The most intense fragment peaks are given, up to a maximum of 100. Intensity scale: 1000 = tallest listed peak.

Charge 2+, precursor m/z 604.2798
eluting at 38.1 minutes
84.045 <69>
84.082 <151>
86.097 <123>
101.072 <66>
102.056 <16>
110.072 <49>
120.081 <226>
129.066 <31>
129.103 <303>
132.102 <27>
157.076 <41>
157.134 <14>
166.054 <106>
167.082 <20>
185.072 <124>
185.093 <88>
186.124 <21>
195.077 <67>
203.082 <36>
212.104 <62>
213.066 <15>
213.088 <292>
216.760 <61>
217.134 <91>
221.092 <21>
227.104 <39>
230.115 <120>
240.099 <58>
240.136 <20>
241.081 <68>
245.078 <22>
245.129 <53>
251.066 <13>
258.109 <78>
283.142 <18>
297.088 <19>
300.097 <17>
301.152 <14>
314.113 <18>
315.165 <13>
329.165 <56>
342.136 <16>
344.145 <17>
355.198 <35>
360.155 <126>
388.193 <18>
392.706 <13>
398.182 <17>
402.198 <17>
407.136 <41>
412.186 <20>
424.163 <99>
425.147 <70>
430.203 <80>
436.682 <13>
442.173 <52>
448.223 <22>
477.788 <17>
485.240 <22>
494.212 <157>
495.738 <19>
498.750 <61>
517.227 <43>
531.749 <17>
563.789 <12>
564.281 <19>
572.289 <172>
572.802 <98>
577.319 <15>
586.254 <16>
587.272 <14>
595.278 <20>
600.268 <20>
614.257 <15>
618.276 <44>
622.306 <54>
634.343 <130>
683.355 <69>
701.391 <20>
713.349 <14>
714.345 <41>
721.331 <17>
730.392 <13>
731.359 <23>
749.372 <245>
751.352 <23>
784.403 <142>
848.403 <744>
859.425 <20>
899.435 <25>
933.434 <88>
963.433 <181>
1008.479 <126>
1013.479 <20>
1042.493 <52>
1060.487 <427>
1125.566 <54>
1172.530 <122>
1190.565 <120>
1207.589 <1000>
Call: FPDPEKPCKM[Oxidation] (confidence 99%)
PTMs: oxidation on M10
Theoretical neutral mass: 1206.5413 Da
Error: +3.1 ppm
Cleavages seen: 7 of 9
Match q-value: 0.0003
Protein match: ATPase GET3 (GET3, O43681)
Position in protein: 282-291
Measured neutral mass: 1206.545 Da
Order taken from the database: P7-K9
Explained peaks: y1 166.054; y4 494.212; y5 622.306; y6 751.352; y7 848.403; y8 963.433; y9 1060.487; b2 245.129; b3 360.155; b5 586.254; b6 714.345; b9 1042.493; y7-CH4SO 784.403; y8-CH4SO 899.435; a2 217.134; precursor-H2O²⁺ 595.278; internal KPC 329.165; internal PEK 355.198; internal PEKPCK 683.355; imm. E-H2O 84.045; imm. K-NH3 84.082; imm. E 102.056; imm. F 120.081

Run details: The material is from Homo sapiens. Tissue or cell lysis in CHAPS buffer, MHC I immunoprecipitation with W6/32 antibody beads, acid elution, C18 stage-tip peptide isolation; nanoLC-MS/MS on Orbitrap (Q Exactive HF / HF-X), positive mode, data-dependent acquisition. Recorded for this sample: extract: MHC class I immunoprecipitated peptides. Which protease was used? None; the peptides were measured undigested.